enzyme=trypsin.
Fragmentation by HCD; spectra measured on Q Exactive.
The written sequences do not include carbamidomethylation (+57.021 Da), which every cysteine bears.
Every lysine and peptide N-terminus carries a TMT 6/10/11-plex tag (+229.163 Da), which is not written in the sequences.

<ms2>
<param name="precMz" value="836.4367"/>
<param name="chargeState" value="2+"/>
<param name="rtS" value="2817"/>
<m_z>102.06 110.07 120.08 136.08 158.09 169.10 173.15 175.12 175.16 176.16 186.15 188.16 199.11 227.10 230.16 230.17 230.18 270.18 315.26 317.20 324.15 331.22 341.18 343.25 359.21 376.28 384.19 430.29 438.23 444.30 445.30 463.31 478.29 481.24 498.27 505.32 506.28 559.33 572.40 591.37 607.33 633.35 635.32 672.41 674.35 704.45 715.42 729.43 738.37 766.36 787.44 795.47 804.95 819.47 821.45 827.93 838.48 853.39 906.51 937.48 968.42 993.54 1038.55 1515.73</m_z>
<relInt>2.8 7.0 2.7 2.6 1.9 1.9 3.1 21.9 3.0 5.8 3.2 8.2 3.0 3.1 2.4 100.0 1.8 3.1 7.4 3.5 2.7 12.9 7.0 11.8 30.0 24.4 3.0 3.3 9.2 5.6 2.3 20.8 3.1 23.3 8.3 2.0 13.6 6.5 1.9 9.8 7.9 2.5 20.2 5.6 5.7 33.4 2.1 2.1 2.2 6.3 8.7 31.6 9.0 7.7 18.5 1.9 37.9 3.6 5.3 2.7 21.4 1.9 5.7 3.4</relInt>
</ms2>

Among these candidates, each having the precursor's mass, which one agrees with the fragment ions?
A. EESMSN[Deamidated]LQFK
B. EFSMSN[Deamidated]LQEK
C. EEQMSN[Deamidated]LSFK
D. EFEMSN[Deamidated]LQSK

D. Count of matched b and y ions: 2 for A, 4 for B, 3 for C and 12 for D.

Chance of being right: 99%
Annotation: immonium E at 102.06 | immonium F at 120.08 | intact tag at 230.17 | a1 at 331.22 | b1 at 359.21 | y1 at 376.28 | y2-H2O at 445.30 | y2 at 463.31 | a2 at 478.29 | b2 at 506.28 | y3 at 591.37 | a3 at 607.33 | b3 at 635.32 | y4 at 704.45 | a4 at 738.37 | b4 at 766.36 | y5 at 819.47 | b5 at 853.39 | y6 at 906.51 | b6 at 968.42